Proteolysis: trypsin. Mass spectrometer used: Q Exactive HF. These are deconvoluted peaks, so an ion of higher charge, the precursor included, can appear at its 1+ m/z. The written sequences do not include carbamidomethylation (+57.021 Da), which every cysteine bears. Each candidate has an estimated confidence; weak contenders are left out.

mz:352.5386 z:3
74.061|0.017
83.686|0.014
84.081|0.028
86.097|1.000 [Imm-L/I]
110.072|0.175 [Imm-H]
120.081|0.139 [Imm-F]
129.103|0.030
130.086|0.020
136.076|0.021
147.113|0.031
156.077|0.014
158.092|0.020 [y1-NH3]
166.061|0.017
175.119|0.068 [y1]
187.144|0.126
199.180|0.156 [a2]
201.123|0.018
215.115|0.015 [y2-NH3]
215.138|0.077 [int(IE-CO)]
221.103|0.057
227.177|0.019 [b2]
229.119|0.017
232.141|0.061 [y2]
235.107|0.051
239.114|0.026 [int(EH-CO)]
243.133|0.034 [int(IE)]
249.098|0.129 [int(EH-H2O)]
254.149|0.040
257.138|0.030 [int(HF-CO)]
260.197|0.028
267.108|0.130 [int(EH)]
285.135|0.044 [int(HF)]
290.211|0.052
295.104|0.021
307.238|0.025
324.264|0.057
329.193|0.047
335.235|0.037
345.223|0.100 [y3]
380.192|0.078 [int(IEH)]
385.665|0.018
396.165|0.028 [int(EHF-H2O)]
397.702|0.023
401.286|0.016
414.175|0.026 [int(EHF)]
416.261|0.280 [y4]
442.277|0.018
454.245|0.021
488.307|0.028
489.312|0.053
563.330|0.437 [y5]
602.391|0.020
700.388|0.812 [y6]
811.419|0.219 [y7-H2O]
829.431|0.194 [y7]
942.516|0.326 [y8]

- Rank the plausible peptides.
  * IIEHFALGR (very high, 99%)